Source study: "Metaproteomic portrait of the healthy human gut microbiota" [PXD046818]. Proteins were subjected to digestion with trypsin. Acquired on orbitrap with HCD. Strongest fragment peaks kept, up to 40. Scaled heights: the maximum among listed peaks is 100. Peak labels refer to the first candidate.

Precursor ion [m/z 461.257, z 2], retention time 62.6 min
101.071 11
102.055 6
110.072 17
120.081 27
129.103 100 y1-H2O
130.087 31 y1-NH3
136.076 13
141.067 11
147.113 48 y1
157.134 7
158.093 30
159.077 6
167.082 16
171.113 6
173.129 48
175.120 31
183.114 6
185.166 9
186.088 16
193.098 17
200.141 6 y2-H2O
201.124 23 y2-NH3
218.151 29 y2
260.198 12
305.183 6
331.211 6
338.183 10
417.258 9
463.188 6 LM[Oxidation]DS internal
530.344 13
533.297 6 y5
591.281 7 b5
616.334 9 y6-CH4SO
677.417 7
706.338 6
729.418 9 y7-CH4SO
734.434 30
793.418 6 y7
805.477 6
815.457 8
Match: KLM[Oxidation]DSIAK, probability 99%
Chemical formula: C39H72N10O13S; Theoretical neutral mass: 920.5001 Da; Backbone bonds with an ion: 5 of 7; Measured neutral mass: 920.499 Da; Stretches of unproven order: L2-M3, D4-S5